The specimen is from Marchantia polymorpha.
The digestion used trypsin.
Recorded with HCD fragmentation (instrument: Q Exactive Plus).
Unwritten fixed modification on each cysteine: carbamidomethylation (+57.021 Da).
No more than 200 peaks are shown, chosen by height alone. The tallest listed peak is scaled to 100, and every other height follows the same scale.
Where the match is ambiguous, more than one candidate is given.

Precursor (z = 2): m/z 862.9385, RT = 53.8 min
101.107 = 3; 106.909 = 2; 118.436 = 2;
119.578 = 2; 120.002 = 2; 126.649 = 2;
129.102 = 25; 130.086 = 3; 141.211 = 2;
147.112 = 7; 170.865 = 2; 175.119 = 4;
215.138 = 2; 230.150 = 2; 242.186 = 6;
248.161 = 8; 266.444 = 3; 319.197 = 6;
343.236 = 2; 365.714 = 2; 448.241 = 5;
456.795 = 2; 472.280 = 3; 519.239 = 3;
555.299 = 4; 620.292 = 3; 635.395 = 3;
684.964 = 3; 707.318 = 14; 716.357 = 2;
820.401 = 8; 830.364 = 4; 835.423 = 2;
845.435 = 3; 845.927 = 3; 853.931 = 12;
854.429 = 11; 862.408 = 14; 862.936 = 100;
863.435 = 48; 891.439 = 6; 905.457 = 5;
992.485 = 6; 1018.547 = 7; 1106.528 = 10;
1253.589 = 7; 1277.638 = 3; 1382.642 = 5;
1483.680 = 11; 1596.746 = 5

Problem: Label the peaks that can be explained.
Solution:
ion	m/z
y1	147.112
y2	248.161
y3	319.197
y4	448.241
y6	620.292
y7	707.318
y8	820.401
y9	891.439
y10	992.485
y11	1106.528
y12	1253.589
y13	1382.642
y14	1483.680
y15	1596.746
b2	242.186
b3	343.236
b4	472.280
b8	905.457
b9	1018.547
b12	1277.638
y1-H2O	129.102
y1-NH3	130.086
y2-H2O	230.150
b6-NH3	716.357
a1	101.107
p-H2O^2	853.931
p^2	862.936
int(LT)	215.138
p-H2O^2 iso1	854.429
p^2 iso1	863.435

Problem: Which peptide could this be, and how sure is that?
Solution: KLTEFNTAISGDEATK 99%